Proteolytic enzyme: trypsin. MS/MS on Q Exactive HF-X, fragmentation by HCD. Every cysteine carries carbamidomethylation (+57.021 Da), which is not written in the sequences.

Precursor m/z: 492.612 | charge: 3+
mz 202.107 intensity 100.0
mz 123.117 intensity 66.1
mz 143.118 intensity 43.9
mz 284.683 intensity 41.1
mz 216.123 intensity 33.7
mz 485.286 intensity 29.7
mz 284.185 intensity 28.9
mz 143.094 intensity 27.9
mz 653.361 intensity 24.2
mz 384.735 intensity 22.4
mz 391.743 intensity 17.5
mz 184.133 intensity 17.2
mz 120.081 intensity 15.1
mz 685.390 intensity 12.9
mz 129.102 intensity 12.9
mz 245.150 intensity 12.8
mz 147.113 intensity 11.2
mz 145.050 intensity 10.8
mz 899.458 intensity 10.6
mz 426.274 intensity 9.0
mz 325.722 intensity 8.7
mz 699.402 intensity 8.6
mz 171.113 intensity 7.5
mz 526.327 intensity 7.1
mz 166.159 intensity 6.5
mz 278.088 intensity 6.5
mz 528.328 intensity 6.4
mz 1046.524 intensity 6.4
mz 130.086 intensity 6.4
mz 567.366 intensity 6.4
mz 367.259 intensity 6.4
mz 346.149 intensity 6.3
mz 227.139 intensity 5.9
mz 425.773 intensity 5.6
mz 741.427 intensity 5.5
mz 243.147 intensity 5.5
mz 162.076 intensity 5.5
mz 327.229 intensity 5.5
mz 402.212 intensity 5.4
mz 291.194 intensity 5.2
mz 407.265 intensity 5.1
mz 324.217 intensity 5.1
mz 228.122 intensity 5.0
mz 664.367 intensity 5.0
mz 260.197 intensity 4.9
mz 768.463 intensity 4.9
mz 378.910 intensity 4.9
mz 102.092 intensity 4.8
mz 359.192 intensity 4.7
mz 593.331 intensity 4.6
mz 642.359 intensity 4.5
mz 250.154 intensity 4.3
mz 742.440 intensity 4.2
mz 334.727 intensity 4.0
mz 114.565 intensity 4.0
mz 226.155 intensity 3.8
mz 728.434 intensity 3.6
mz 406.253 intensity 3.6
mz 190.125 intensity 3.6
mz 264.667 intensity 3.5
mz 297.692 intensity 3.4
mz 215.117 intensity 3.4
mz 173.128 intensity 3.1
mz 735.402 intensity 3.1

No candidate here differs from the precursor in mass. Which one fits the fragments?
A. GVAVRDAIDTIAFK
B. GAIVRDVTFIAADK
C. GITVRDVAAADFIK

C, sequence GITVRDVAAADFIK. b and y ion matches: 1 for A, 2 for B and 10 for C.

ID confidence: 0.99
Marked peaks: 143.12 [a2], 653.36 [y12 2+], 120.08 [immonium F], 129.10 [y1-H2O], 147.11 [y1], 171.11 [b2], 130.09 [y1-NH3], 741.43 [b7], 407.27 [y3], 664.37 [y6], 260.20 [y2], 593.33 [y5], 642.36 [b6], 735.40 [y7]